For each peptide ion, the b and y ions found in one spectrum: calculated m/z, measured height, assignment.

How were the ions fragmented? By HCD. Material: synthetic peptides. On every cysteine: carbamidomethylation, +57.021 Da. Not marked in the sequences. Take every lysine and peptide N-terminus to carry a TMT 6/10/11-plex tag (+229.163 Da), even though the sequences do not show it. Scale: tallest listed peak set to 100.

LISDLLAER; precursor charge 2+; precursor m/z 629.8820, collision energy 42
175.119, 100 (y1); 658.397, 60 (b4); 343.254, 54 (b1); 601.367, 50 (y5); 771.481, 29 (b5)
456.338, 15 (b2); 916.510, 11 (y8); 884.565, 10 (b6); 304.162, 8 (y2); 375.199, 8 (y3)
803.426, 8 (y7); 488.283, 5 (y4); 543.370, 4 (b3); 955.603, 4 (b7); 1084.645, 4 (b8)
716.394, 3 (y6)

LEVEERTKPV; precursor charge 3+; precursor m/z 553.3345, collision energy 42
472.297, 100 (b2); 479.798, 96 (y6^2); 215.139, 90 (y2); 700.408, 90 (b4); 571.365, 60 (b3)
343.254, 37 (b1); 415.276, 34 (y5^2); 673.445, 29 (y4); 572.397, 26 (y3); 593.853, 21 (y8^2)
658.375, 19 (y9^2); 829.450, 19 (b5); 493.279, 18 (b6^2); 544.319, 10 (y7^2); 1086.599, 9 (b7)
1087.631, 6 (y7); 543.803, 5 (b7^2); 1186.699, 3 (y8)

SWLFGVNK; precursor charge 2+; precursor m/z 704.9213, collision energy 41
503.282, 100 (b2); 317.202, 96 (b1); 616.366, 74 (b3); 793.477, 67 (y5); 646.409, 66 (y4)
490.319, 59 (y2); 376.276, 47 (y1); 820.456, 47 (b5); 763.434, 32 (b4); 906.561, 26 (y6)
589.387, 21 (y3); 919.524, 19 (b6); 1092.640, 13 (y7); 1033.567, 10 (b7)

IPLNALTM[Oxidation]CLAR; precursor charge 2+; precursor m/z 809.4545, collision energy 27
343.254, 100 (b1); 1275.655, 23 (y11); 638.331, 11 (y11^2); 175.119, 3 (y1); 553.391, 2 (b3)
851.555, 2 (b6); 667.434, 1 (b4); 738.471, 1 (b5); 767.354, 1 (y6); 1065.518, 1 (y9)

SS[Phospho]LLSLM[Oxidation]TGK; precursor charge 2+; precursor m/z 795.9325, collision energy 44
433.297, 100 (y2); 317.202, 60 (b1); 534.345, 37 (y3); 376.276, 32 (y1); 484.201, 9 (b2)
597.285, 3 (b3); 710.369, 3 (b4)

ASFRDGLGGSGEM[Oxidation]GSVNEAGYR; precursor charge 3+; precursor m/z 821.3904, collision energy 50
175.119, 100 (y1); 466.241, 68 (y4); 388.239, 61 (b2); 301.207, 53 (b1); 535.308, 34 (b3)
682.344, 30 (b12^2); 952.448, 29 (y9); 395.204, 28 (y3); 403.722, 26 (b5^2); 617.823, 24 (b11^2)
709.326, 20 (y6); 808.395, 19 (y7); 595.283, 14 (y5); 338.182, 12 (y2); 895.427, 10 (y8)
934.444, 9 (b17^2); 589.312, 8 (b10^2); 517.285, 7 (b8^2); 806.436, 7 (b5); 346.208, 6 (b4^2)
545.796, 6 (b9^2); 691.409, 6 (b4); 877.422, 6 (b16^2); 784.372, 5 (b14^2); 1363.680, 4 (b12)
298.145, 3 (y5^2); 1033.563, 3 (b8); 1234.638, 3 (b11)

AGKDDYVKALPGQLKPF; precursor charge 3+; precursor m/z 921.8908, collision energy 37
818.487, 100 (b9^2); 875.029, 100 (b10^2); 1015.614, 77 (y7); 782.969, 66 (b8^2); 945.541, 43 (b5)
473.274, 28 (b5^2); 830.514, 28 (b4); 861.540, 26 (y5); 910.066, 19 (y12^2); 620.397, 18 (y3)
1016.096, 18 (b13^2); 263.139, 14 (y2); 1072.638, 12 (b14^2); 1128.698, 11 (y8); 733.481, 10 (y4)
301.207, 8 (b1); 604.340, 8 (b7^2); 779.000, 8 (y10^2); 415.760, 7 (b4^2); 967.579, 7 (y13^2)
1199.735, 6 (y9); 554.806, 5 (b6^2); 715.487, 5 (b3); 918.561, 5 (y6); 1108.604, 5 (b6)
1207.672, 5 (b7); 923.556, 4 (b11^2); 952.066, 4 (b12^2); 1749.051, 3 (b10)

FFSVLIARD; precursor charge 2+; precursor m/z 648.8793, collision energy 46
611.339, 100 (b3); 710.407, 81 (b4); 823.492, 44 (b5); 377.239, 31 (b1); 524.307, 21 (b2)
920.520, 12 (y8); 773.452, 11 (y7); 587.351, 10 (y5); 290.146, 9 (y2); 361.183, 7 (y3)

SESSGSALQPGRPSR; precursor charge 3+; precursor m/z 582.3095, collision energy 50
764.362, 100 (b6); 677.330, 70 (b5); 175.119, 47 (y1); 359.204, 46 (y3); 446.245, 46 (b2)
533.277, 41 (b3); 620.309, 30 (b4); 835.399, 29 (b7); 317.202, 26 (b1); 335.193, 11 (y6^2)
669.379, 10 (y6); 262.151, 4 (y2); 650.342, 4 (y13^2); 948.484, 4 (b8); 286.667, 1 (y5^2)
563.310, 1 (y11^2); 797.438, 1 (y7)